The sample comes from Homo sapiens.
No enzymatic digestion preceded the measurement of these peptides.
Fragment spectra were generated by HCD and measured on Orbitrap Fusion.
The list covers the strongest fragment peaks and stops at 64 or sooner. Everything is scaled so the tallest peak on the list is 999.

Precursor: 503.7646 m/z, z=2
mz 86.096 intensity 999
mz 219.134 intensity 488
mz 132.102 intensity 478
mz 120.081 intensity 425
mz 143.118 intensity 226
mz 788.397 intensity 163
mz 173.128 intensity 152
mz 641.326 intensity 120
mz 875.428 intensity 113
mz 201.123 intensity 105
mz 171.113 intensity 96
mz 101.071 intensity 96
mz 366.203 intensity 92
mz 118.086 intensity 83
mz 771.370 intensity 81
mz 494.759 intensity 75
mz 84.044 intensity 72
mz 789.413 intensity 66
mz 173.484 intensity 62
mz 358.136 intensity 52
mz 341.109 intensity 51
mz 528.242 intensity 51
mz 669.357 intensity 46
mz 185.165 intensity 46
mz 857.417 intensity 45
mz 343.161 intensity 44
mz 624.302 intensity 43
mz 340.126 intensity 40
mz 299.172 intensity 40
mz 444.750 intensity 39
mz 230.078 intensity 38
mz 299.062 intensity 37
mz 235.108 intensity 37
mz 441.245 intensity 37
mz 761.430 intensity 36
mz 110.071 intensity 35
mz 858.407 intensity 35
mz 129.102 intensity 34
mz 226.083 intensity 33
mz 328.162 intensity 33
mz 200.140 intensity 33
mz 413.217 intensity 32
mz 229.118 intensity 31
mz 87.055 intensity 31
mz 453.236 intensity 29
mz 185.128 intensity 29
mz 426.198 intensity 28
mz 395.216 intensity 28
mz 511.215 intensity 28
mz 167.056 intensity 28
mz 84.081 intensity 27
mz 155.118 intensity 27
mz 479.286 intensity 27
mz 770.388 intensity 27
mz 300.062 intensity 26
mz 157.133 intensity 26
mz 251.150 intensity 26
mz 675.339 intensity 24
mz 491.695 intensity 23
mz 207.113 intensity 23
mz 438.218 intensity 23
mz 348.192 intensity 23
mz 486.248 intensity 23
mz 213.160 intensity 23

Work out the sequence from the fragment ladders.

Precursor record: m/z 503.7646 | charge 2+ | neutral mass 1005.515 Da.

From a start of water plus a proton (19.018), the y ions read from the C-terminal end:
y1 132.102: +113.084 = L/I
y2 219.134: +87.032 = S
y3 366.203: +147.069 = F
y4 479.286: +113.083 = L/I
Gap between the last y ion and the whole peptide (MH+): 527.24 = a gap, not read here

Reading the b ions from the N-terminus, with a proton (1.007) as the start:
b2 171.113: +170.106 = a gap (could be A + V, or G + L/I, in either order)
b3 299.172: +128.059 = Q
b4 413.217: +114.045 = N
b5 528.242: +115.025 = D
b6 641.326: +113.084 = L/I
b7 788.397: +147.071 = F
b8 875.428: +87.031 = S
Difference between MH+ less water and the last b ion: 113.08 = L/I

Reading, N- to C-terminus: <170.106>QNDLFSL (unresolved stretches are given as masses). Each L may be isoleucine.

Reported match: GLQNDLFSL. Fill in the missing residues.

GL weighs 170.106, for the gap of 170.106.
Its calculated mass is 1005.513 Da, and the precursor gives 1005.515.

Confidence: 99%
Matched peaks: 84.044 imm. Q-NH3, 86.096 imm. L/I, 87.055 imm. N, 101.071 imm. Q, 120.081 imm. F, 132.102 y1, 143.118 a2, 171.113 b2, 201.123 y2-H2O, 207.113 internal FS-CO, 219.134 y2, 229.118 internal DL, 230.078 internal ND, 235.108 internal FS, 299.172 b3, 343.161 internal NDL, 348.192 y3-H2O, 358.136 internal QND, 366.203 y3, 413.217 b4, 479.286 y4, 494.759 prec-H2O^2+, 511.215 b5-NH3, 528.242 b5, 624.302 b6-NH3, 641.326 b6, 770.388 b7-H2O, 771.370 b7-NH3, 788.397 b7, 857.417 b8-H2O, 858.407 b8-NH3, 875.428 b8